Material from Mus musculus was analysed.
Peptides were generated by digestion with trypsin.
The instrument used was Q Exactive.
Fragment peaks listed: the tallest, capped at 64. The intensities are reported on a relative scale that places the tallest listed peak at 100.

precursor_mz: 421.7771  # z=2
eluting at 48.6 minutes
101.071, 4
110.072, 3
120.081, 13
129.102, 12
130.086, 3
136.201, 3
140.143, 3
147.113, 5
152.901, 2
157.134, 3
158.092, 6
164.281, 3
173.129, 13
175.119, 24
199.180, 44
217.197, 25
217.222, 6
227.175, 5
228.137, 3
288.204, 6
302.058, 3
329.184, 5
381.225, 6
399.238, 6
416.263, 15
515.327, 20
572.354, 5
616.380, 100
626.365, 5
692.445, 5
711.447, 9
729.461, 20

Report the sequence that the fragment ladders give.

The uncharged mass of the precursor at m/z 421.7771 (2+) is 841.540 Da.

y ions, from the C-terminus, starting at water plus a proton (19.018):
y1 175.119: +156.101 = R
y2 288.204: +113.085 = L/I
y3 416.263: +128.059 = Q
y4 515.327: +99.064 = V
y5 616.380: +101.053 = T
y6 729.461: +113.081 = L/I
Interval from the last y ion to the full peptide (MH+): 113.09 = L/I

matched_peptide = LLTVQLR; calculated_mass = 841.539 Da. The steps do not tell L from I, so the letters chosen there are not shown by the ladders.

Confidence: confident
Peaks accounted for:
175.119,y1 +R
288.204,y2 +L
416.263,y3 +Q
515.327,y4 +V
616.380,y5 +T
729.461,y6 +L
227.175,b2 +LL
158.092,y1-NH3
399.238,y3-NH3
711.447,y6-H2O
199.180,a2
329.184,int. TVQ
101.071,Imm-Q